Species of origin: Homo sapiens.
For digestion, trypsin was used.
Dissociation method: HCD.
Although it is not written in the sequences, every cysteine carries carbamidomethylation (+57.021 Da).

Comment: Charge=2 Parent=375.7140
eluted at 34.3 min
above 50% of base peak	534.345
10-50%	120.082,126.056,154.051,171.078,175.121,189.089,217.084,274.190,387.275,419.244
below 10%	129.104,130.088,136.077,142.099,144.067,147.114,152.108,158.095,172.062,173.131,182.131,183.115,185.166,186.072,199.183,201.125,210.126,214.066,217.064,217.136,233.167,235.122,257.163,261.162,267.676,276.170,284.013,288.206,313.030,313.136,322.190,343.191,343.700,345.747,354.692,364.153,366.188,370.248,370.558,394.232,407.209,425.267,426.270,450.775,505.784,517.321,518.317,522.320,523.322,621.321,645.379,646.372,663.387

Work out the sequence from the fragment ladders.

Converting the precursor at m/z 375.7140 (2+) to neutral mass gives 749.413 Da.

We read the y series from the C-terminus, starting from water plus a proton (19.018):
y1 175.121: +156.103 = R
y2 274.190: +99.069 = V
y3 387.275: +113.085 = L/I
y4 534.345: +147.070 = F
y5 663.387: +129.042 = E
From the last y ion to the whole peptide (MH+): 87.03 = S

Starting from a proton (1.007), the b series reads from the N-terminus:
b2 217.084: +216.077 = tentatively D + T, or E + S, order unknown
b3 364.153: +147.069 = F
The whole peptide (MH+ - H2O) lies 368.26 above the last b ion, matching residues left unassigned

With a calculated mass of 749.407 Da, SEFLVR is the matched peptide. The mass differences alone cannot distinguish L from I.

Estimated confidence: 98%
Marked peaks:
Imm-F 120.082
y1-NH3 158.095
y1 175.121
a2 189.089
b2 217.084
internal FL-CO 233.167
y2-NH3 257.163
internal FL 261.162
y4 2+ 267.676
y2 274.190
b3 364.153
y3-NH3 370.248
y3 387.275
y4-NH3 517.321
y4 534.345
y5-H2O 645.379
y5 663.387